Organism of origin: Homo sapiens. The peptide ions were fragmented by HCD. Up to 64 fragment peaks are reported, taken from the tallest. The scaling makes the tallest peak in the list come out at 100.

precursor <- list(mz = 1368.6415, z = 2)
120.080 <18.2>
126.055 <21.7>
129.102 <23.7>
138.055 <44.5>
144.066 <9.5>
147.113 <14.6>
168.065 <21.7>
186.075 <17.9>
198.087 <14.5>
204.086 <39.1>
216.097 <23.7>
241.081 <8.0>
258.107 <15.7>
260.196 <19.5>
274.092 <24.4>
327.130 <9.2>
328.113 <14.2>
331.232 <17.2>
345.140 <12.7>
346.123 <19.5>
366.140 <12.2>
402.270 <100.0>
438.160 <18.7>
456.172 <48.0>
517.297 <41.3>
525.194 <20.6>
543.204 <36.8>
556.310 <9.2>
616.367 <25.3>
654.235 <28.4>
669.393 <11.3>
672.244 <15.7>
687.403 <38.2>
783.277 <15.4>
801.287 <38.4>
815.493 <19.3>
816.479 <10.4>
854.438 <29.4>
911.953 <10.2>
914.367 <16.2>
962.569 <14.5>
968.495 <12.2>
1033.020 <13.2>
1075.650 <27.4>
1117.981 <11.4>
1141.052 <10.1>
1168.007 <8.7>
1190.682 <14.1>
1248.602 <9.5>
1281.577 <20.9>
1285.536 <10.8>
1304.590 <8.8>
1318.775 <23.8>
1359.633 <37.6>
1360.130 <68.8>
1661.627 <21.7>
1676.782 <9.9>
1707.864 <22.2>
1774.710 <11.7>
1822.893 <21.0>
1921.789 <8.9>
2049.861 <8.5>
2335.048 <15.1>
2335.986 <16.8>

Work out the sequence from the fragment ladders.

Neutral mass 2735.268 Da (precursor m/z 1368.6415, 2+).

y series | from C-terminus | start H2O + H+ (19.018):
y1 147.113: +128.095 = K
y2 260.196: +113.083 = L/I
y3 331.232: +71.036 = A
y4 402.270: +71.038 = A
y5 517.297: +115.027 = D
y6 616.367: +99.070 = V
y7 687.403: +71.036 = A
y8 815.493: +128.090 = K
y9 962.569: +147.076 = F
y10 1075.650: +113.081 = L/I
y11 1190.682: +115.032 = D
y12 1318.775: +128.093 = K
y? 1707.864: +389.089 = a gap (residues unknown)
y? 1822.893: +115.029 = D
Beyond the last y ion, up to the whole peptide (MH+): 913.38 = a gap (residues unknown)

b-ion ladder, read starting at the N-terminus, from a single proton (1.007):
b? 241.081: +240.074 = a gap (residues unknown)
b? 328.113: +87.032 = S
b? 456.172: +128.059 = Q
b? 543.204: +87.032 = S
b? 672.244: +129.040 = E
b? 801.287: +129.043 = E
b? 914.367: +113.080 = L/I
b? 1661.627: +747.260 = a gap (residues unknown)
b? 1774.710: +113.083 = L/I
b? 1921.789: +147.079 = F

That gives <gap 240.074>SQSEELD<gap 389.089>KDLFKAVDAALK; these steps do not settle the rest. L = Leu or Ile.

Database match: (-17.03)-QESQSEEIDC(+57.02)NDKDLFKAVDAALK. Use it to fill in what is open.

- (-17.03)-QE: calculated 240.075, observed 240.074
- C(+57.02)ND: calculated 389.101, observed 389.089
Whole peptide: calculated 2735.260 Da, measured 2735.268.

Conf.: 99%
Explained peaks:
  402.27 y4
  1360.13 prec-NH3^2+
  456.17 b4
  517.30 y5
  801.29 b7
  687.40 y7
  1359.63 prec-H2O^2+
  543.20 b5
  854.44 y15^2+
  654.24 b6-H2O
  1075.65 y10
  616.37 y6
  1318.78 y12
  216.10 int(SQ)
  129.10 y1-H2O
  1707.86 y15
  1661.63 b14
  1822.89 y16
  525.19 b5-H2O
  260.20 y2
  346.12 int(SEE)
  815.49 y8
  438.16 b4-H2O
  120.08 Imm-F
  331.23 y3
  914.37 b8
  672.24 b6
  258.11 int(DAA)
  783.28 b7-H2O
  147.11 y1
  198.09 int(SQ-H2O)
  962.57 y9
  328.11 b3
  1190.68 y11
  1033.02 y18^2+
  345.14 int(ESQ)
  968.50 y17^2+
  1774.71 b15
  669.39 y7-H2O
  911.95 y16^2+
  1141.05 y20^2+
  1248.60 y22^2+
  327.13 int(ESQ-H2O)
  1921.79 b16
  1304.59 y23-NH3^2+
  1168.01 b20^2+
  2049.86 b17
  241.08 b2